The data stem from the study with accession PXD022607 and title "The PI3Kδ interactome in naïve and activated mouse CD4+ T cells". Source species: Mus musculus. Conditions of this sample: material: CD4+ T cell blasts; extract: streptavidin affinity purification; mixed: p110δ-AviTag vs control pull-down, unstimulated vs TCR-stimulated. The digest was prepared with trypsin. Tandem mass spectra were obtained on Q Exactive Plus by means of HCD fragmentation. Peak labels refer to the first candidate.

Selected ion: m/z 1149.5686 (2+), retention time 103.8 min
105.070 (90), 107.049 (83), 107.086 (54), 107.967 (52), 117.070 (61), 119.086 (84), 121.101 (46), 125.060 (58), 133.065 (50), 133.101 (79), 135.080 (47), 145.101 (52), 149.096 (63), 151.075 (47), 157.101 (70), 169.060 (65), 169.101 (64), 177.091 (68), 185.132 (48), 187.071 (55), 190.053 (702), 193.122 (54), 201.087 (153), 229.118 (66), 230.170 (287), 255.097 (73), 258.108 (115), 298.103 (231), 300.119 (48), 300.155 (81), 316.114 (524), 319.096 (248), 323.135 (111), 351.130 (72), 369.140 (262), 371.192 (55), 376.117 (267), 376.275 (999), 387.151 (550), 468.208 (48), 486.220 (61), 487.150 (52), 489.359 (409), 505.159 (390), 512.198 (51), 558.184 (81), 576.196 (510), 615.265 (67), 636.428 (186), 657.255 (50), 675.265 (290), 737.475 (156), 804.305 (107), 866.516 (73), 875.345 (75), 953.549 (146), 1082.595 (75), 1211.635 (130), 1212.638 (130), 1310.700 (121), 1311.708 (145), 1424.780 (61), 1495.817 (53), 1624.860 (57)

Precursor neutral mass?
(m/z − 1.00728) × 2 = 2297.123 Da.

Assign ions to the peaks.
376.275 is y1+ | 489.359 is y2+ | 636.428 is y3+ | 737.475 is y4+ | 866.516 is y5+ | 953.549 is y6+ | 1082.595 is y7+ | 1211.635 is y8+ | 1310.700 is y9+ | 190.053 is b1+ | 319.096 is b2+ | 376.117 is b3+ | 505.159 is b4+ | 576.196 is b5+ | 675.265 is b6+ | 804.305 is b7+ | 875.345 is b8+ | 255.097 is b2-CH4SO+ | 487.150 is b4-H2O+ | 512.198 is b5-CH4SO+ | 558.184 is b5-H2O+ | 657.255 is b6-H2O+ | 169.060 is internal EG-H2O | 187.071 is internal EG | 201.087 is internal EA | 229.118 is internal VE | 258.108 is internal GEA | 298.103 is internal EGE-H2O | 300.155 is internal EAV | 316.114 is internal EGE | 371.192 is internal AVEA | 387.151 is internal EGEA | 230.170 is intact tag | 1212.638 is y8+ isotope | 1311.708 is y9+ isotope

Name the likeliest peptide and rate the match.
* [Acetyl]-M[Oxidation]EGEAVEAIVEESETFIK[TMT6plex] (confidence 0.90)